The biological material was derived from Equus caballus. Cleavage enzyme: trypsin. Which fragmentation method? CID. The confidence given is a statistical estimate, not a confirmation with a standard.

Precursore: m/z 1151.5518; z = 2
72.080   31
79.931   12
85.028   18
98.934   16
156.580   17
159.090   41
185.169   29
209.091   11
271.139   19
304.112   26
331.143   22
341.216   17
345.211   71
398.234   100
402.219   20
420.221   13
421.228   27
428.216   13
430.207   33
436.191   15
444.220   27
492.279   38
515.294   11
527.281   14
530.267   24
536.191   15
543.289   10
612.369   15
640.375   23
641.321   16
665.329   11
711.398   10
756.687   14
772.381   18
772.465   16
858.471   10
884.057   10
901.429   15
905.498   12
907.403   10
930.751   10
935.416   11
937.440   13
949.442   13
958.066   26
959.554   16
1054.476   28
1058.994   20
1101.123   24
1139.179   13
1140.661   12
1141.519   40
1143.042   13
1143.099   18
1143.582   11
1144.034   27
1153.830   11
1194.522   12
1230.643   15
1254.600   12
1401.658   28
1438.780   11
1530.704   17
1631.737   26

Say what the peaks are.
72.080 -> imm(V) | 159.090 -> imm(W) | 345.211 -> y3 | 430.207 -> b4 | 444.220 -> internal SGWL | 492.279 -> y4 | 515.294 -> a5 | 543.289 -> b5 | 901.429 -> b8 | 907.403 -> y8 | 1054.476 -> y9 | 1141.519 -> y10 | 1143.042 -> prec-17(2+) | 1143.582 -> b10-18 | 1254.600 -> y11 | 1401.658 -> y12 | 1530.704 -> y13 | 1631.737 -> y14

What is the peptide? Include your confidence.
{"VSGWLQTEFLSFQDGDFPTK": "confident, 99%"}

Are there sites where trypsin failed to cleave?
None.